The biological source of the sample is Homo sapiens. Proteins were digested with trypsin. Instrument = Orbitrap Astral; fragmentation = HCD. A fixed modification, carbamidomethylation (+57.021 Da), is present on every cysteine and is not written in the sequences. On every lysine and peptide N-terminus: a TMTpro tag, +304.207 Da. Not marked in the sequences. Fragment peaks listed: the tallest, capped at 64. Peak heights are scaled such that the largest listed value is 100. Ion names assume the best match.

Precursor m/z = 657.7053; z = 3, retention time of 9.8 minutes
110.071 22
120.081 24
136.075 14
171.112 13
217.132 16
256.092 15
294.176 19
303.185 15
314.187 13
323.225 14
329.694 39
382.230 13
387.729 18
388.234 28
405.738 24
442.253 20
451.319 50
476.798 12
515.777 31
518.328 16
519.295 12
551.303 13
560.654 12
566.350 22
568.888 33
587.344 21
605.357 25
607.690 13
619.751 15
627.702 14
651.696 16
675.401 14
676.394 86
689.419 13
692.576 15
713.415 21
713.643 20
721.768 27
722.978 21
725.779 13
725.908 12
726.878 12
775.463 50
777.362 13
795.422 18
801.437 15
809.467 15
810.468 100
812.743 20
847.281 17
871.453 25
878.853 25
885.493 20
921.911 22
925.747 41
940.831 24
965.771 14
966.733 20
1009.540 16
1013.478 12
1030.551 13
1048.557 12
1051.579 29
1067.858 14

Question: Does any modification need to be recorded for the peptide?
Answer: Negative.

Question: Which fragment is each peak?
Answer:
120.081,imm(F)
405.738,y(4)++
451.319,y(1)+
518.328,b(3)+
566.350,y(2)+
587.344,b(4)-H2O+
605.357,b(4)+
651.696,p-H2O+++
676.394,b(5)+
713.415,y(3)+
775.463,b(6)+
810.468,y(4)+
1030.551,b(9)-H2O+
1048.557,b(9)+

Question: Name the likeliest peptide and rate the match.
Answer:
1) AAASAVADSLPFDK: very high